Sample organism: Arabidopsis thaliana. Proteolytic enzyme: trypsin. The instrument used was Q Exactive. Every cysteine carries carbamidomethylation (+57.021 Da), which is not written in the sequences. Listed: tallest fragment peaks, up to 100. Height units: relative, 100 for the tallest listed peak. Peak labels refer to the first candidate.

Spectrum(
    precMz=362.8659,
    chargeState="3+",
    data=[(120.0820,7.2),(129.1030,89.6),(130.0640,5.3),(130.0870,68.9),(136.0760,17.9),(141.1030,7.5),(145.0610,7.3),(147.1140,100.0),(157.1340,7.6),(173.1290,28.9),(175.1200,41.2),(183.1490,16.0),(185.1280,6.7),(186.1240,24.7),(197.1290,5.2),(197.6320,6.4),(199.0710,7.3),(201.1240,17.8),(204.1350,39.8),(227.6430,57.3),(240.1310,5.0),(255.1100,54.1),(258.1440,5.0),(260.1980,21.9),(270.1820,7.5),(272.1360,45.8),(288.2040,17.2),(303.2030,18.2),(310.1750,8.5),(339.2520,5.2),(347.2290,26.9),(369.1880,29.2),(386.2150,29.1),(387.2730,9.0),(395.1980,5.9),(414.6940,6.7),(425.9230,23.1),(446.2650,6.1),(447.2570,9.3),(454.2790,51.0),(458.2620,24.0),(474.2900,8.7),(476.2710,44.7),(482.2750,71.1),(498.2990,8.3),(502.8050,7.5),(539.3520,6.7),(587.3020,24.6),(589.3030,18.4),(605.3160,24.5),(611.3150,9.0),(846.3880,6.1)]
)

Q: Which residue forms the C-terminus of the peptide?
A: Lysine (K)

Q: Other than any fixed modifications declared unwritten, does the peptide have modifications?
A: None.

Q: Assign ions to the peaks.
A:
129.1030,y1-H2O
130.0870,y1-NH3
147.1140,y1
173.1290,internal SL-CO
201.1240,internal SL
255.1100,b2-NH3
260.1980,y2
272.1360,b2
347.2290,y3
369.1880,b3
454.2790,a4
458.2620,y4-H2O
476.2710,y4
482.2750,b4
587.3020,y5-H2O
605.3160,y5
611.3150,b5

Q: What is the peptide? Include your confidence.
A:
* DRPIEESLK: almost certain

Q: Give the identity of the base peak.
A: The m/z 147.1140 peak is y1, meaning the last residue (K), charge 1+.